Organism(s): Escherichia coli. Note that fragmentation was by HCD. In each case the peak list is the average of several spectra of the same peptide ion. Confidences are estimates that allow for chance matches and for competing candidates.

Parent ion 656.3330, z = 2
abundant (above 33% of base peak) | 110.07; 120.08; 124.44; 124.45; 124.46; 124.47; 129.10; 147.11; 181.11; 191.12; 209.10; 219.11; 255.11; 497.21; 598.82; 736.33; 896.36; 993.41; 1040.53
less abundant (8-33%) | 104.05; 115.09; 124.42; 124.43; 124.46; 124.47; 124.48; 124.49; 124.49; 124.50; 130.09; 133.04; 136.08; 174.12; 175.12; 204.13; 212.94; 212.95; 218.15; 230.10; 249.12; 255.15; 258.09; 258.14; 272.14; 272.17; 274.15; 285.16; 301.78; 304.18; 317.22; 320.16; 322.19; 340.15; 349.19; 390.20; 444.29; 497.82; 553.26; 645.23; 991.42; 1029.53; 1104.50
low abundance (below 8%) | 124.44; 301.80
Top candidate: DRPNGC[Carbamidomethyl]LLNPR
Certainty: good
Mods: carbamidomethylation on C6; Backbone bonds with an ion: 4 of 10; From protein: Dipeptide transport ATP-binding protein DppD (dppD, P0AAG0); Location: 279-289; Organism: Escherichia coli; Residues the ladder does not order: P3-N9
Identified fragments:
mz,ion
175.12,y1
272.17,y2
598.82,y10(2+)
272.14,b2
255.15,y2-17
255.11,b2-17
133.04,C(cam) immonium